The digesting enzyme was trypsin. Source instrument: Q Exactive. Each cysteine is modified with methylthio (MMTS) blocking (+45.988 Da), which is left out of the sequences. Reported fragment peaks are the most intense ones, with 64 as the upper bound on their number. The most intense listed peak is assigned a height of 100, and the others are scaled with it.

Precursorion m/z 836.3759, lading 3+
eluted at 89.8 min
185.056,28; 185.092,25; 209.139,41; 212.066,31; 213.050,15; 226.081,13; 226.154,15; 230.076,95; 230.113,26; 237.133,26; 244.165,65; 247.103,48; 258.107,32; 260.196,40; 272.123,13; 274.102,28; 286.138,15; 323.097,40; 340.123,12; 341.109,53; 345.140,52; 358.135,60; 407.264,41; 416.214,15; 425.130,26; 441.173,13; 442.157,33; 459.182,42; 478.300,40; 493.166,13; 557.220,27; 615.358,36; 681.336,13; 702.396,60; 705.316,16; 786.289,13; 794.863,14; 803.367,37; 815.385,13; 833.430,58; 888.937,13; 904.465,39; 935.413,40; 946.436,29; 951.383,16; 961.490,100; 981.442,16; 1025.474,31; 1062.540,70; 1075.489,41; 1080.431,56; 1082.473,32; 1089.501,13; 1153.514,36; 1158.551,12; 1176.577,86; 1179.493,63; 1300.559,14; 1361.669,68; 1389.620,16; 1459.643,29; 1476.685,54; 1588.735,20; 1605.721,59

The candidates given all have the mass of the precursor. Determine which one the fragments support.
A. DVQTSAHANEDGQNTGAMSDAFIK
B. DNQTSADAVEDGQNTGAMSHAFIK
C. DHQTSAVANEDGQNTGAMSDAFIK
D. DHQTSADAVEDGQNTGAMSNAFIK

(B)
How many b and y ions match? 3 for A, 20 for B, 3 for C and 3 for D.

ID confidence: 0.99
Fragment assignments:
y(9) 961.490
b(2) 230.076
y(11) 1176.577
y(10) 1062.540
y(13) 1361.669
b(3) 358.135
y(6) 702.396
y(15) 1605.721
y(7) 833.430
y(14) 1476.685
b(3)-NH3 341.109
internal SADA 345.140
b(4) 459.182
y(21)^2 1075.489
y(3) 407.264
y(2) 260.196
y(4) 478.300
y(8) 904.465
y(15)^2 803.367
y(5) 615.358
b(4)-NH3 442.157
internal ADA 258.107
b(2)-H2O 212.066
y(14)-NH3 1459.643
internal SAD 274.102
internal QT 230.113
y(19)^2 981.442
internal DAV 286.138
b(2)-NH3 213.050
y(15)-NH3^2 794.863
y(13)^2 681.336
b(8)-NH3 786.289
b(4)-H2O 441.173
b(3)-H2O 340.123